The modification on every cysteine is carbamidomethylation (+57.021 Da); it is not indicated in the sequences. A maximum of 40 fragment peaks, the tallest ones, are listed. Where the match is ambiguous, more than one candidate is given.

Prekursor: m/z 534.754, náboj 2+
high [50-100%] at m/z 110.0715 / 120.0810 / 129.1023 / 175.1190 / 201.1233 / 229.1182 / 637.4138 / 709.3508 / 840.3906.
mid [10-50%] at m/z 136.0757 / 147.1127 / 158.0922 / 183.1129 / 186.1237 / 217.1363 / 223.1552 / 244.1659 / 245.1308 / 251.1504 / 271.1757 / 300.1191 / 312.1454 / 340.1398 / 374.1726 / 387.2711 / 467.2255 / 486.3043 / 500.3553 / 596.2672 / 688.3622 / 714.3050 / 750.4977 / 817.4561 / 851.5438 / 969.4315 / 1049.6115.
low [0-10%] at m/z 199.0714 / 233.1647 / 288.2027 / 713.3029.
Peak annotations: immonium Y at 136.0757, y1-NH3 at 158.0922, y1 at 175.1190, a2 at 201.1233, int ML-CO at 217.1363, b2 at 229.1182, int ML at 245.1308, int EML at 374.1726, y3 at 467.2255, y4 at 596.2672, y5 at 709.3508, y6 at 840.3906, y7 at 969.4315
Suggested sequence: VEMLEYER (99%)
Theoretical neutral mass: 1067.4957 Da
Share of listed intensity explained: 48%
Bonds covered: 6 of 7
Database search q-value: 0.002
Measured neutral mass: 1067.493 Da

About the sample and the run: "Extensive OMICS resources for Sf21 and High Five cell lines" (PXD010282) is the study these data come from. The study's record names Spodoptera frugiperda and Trichoplusia ni. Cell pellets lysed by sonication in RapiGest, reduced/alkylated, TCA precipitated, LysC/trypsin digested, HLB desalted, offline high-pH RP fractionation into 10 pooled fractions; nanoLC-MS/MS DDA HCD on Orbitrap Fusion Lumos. Protease for the digest: trypsin. Processing: isotope clusters collapsed and converted to charge 1; other peaks left as measured.